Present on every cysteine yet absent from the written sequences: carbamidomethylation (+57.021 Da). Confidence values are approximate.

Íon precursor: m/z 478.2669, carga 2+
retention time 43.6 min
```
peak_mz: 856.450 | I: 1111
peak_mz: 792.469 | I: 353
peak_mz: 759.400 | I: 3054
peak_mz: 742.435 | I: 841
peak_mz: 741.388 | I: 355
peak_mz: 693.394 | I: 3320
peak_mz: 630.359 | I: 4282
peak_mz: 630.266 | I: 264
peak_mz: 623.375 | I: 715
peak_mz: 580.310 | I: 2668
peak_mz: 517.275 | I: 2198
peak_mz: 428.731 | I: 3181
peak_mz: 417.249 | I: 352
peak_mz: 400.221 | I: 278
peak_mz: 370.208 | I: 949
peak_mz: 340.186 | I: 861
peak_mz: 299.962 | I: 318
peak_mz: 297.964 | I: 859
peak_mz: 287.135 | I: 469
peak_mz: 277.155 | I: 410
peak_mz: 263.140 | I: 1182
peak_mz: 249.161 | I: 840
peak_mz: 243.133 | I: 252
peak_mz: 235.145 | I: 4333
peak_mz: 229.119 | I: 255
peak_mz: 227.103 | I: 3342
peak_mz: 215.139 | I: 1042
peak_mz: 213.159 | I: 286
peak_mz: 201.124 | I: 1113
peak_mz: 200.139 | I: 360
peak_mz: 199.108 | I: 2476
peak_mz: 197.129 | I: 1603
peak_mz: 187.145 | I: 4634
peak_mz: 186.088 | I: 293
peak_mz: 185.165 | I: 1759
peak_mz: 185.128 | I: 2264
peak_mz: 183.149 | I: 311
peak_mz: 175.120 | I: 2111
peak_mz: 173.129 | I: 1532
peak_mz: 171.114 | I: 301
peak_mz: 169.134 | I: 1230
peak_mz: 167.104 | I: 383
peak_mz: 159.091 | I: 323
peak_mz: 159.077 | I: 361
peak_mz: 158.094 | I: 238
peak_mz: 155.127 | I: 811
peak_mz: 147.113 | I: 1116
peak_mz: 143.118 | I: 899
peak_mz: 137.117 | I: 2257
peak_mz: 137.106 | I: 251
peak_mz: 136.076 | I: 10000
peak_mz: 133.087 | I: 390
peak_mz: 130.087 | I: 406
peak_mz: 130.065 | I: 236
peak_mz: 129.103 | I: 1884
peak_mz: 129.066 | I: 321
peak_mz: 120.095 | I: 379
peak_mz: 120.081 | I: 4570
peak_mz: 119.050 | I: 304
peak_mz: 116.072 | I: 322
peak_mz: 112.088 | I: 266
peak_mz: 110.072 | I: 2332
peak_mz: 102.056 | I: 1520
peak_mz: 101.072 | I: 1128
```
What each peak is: 102.056 [immonium E] | 120.081 [immonium F] | 169.134 [a2] | 185.128 [y1] | 197.129 [b2] | 340.186 [internal-PEL] | 370.208 [y3] | 428.731 [y7^2] | 517.275 [y4] | 630.359 [y5] | 741.388 [y6-18] | 759.400 [y6] | 856.450 [y7]
Match: VPELFANR[Label:13C(6)15N(4)]
Estimated confidence: 95%
Modifications: a heavy SILAC label on R8
Mass error: +3.1 ppm
Matched intensity: 31%
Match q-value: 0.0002
Protein match: Regulator of chromosome condensation (RCC1, P18754)
Protein positions: 207-214
Observed mass: 954.519 Da

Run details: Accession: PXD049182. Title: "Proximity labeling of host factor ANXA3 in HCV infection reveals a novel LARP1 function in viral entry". Conditions of this sample: organism: Homo sapiens; hepatitis C virus; strain: Huh7.5; material: cell lysate streptavidin pull-down; extract: biotinylated proteins, streptavidin enrichment, in-gel trypsin digest. The proteins were cleaved with trypsin. Acquisition: HCD on Q Exactive.